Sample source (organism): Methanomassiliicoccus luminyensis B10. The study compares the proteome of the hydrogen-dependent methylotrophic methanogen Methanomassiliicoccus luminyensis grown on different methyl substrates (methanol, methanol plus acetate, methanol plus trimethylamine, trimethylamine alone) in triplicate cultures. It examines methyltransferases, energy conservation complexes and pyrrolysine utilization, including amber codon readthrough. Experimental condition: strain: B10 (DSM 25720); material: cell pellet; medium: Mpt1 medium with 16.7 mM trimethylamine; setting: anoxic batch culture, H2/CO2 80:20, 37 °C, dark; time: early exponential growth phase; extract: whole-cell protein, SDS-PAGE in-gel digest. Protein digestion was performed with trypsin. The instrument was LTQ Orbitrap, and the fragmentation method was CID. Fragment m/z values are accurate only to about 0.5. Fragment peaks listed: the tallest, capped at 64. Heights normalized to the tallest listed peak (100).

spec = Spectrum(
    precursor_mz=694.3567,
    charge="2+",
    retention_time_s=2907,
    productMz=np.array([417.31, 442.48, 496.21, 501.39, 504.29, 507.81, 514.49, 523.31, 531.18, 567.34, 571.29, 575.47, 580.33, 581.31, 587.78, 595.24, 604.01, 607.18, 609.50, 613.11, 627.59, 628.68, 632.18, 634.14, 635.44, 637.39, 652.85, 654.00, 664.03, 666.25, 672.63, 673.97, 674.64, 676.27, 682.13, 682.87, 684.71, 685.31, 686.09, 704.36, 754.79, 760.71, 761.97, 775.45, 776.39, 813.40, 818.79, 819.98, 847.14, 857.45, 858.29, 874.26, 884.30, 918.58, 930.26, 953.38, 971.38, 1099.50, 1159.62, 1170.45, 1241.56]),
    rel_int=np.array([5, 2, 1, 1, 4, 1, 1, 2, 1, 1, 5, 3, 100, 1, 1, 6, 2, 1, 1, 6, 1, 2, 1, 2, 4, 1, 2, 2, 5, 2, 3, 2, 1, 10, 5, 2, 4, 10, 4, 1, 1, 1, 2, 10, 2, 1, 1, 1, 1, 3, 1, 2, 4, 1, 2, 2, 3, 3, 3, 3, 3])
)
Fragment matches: [(417.31, "y(5)"), (504.29, "y(6)"), (575.47, "y(7)"), (775.45, "y(9)"), (874.26, "y(10)"), (1159.62, "y(13)"), (580.33, "y(13)^2"), (613.11, "b(6)"), (884.30, "b(9)"), (971.38, "b(10)"), (1099.50, "b(12)"), (1170.45, "b(13)"), (1241.56, "b(14)"), (857.45, "y(10)-17"), (595.24, "b(6)-18"), (666.25, "b(7)-18"), (685.31, "p-18^2"), (776.39, "y(9) isotope"), (858.29, "y(10)-17 isotope")]
ID: DIPTSVAEASGAAAK (confidence 99%)
Modifications: none | Molecular formula: C58H98N16O23 | Precursor error: -0.2 ppm | Explained intensity: 67% | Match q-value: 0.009